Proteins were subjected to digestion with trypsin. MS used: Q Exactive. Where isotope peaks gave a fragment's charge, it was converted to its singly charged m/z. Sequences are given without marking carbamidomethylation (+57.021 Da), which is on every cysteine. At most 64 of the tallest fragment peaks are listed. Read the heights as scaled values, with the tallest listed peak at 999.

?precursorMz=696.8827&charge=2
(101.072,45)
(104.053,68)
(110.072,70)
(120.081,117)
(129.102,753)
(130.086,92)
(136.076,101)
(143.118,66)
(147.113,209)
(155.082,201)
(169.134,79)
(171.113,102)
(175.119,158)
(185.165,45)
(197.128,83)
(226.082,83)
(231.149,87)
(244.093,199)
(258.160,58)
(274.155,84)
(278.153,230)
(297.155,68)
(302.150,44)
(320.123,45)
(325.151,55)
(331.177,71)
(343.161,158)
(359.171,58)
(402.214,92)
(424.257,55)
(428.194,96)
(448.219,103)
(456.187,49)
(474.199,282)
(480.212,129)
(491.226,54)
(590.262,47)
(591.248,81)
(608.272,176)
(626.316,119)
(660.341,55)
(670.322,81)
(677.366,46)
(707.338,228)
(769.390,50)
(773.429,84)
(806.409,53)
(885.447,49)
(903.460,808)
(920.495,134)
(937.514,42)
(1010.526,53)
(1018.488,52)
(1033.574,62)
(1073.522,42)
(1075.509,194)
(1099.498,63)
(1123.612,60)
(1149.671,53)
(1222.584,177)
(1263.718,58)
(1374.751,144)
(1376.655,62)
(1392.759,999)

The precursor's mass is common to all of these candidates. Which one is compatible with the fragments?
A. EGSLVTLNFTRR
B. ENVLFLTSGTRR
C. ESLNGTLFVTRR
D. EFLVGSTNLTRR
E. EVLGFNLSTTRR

B: ENVLFLTSGTRR. Ion types: b and y; matched: 2 for A, 7 for B, 2 for C, 2 for D and 4 for E.

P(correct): 99%
Peak annotations: 175.119 y1, 677.366 y6, 937.514 y8, 1149.671 y10, 1263.718 y11, 244.093 b2, 343.161 b3, 660.341 y6-NH3, 773.429 y7-NH3, 920.495 y8-NH3, 1033.574 y9-NH3, 226.082 b2-H2O, 325.151 b3-H2O, 1392.759 prec, 120.081 immonium F